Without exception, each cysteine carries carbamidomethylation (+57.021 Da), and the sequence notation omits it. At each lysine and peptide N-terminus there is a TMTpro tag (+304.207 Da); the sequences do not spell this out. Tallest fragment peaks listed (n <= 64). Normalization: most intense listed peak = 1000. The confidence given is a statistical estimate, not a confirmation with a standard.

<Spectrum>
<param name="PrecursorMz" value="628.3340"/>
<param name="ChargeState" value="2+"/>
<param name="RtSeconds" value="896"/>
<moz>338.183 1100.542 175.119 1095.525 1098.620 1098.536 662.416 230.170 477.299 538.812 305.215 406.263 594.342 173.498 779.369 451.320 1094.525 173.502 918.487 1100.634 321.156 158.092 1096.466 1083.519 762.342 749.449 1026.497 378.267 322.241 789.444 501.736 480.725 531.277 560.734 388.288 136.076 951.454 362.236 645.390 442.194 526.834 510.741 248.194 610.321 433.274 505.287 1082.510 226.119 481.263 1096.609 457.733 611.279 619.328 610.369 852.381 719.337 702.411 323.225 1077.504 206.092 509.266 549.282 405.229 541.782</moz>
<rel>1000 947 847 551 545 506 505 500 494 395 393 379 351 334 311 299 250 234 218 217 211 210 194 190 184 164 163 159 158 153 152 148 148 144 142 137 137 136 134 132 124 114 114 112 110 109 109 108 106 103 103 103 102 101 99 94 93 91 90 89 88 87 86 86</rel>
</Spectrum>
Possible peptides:
* TAPAGSEYR | secure, 99%
Mass error: +0.4 ppm | Intensity explained: 36% | Bond coverage: 7 of 8 | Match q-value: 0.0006 | Species: Rattus norvegicus | Order not shown by the fragments: P3-A4
Labelled peaks: imm(Y) at 136.076; y1-NH3 at 158.092; y1 at 175.119; internal PAG at 226.119; tag ion at 305.215; y2-NH3 at 321.156; y2 at 338.183; a1 at 378.267; b1 at 406.263; internal PAGSE at 442.194; b2 at 477.299; y5 at 611.279; precursor-H2O²⁺ at 619.328; b4 at 645.390; b5 at 702.411; y7-NH3 at 762.342; y7 at 779.369; b6 at 789.444; b7 at 918.487

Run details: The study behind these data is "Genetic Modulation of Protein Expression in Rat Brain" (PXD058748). Derived from Rattus norvegicus. Experimental condition: material: whole brain. For digestion, trypsin was used. Instrument: Orbitrap Fusion; fragmentation: HCD.